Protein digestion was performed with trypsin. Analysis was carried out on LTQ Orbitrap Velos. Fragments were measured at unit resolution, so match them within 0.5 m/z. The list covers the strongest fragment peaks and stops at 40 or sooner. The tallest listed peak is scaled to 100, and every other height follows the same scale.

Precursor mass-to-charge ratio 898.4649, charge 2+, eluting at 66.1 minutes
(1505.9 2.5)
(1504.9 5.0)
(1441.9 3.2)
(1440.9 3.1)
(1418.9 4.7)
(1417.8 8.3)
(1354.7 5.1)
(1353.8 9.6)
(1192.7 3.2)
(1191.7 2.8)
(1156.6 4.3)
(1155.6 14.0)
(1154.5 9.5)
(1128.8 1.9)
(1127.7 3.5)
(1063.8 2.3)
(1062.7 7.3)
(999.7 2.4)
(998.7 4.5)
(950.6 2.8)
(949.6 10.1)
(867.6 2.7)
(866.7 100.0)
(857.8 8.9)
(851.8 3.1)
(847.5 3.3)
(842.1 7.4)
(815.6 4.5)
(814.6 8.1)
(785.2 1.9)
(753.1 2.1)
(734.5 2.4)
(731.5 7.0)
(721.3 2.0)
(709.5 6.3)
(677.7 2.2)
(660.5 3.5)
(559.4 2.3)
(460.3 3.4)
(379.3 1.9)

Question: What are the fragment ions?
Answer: 460.3: y4, 559.4: y5 +V, 660.5: y6 +T, 731.5: y7 +A, 949.6: y9 +AM[Oxidation], 1062.7: y10 +I, 1191.7: y11 +E, 1417.8: y13 +PE, 709.5: y13++, 1504.9: y14 +S, 753.1: y14++, 379.3: b3 +KYS, 734.5: b6 +PEE, 847.5: b7 +I, 950.6: y9 isotope, 1063.8: y10 isotope, 1418.9: y13 isotope, 1505.9: y14 isotope

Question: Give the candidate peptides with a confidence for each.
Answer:
1. KYSPEEIAM[Oxidation]ATVTALR - 99%

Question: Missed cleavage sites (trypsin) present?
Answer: 1 altogether: after K1.

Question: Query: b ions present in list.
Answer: b3, b6 and b7.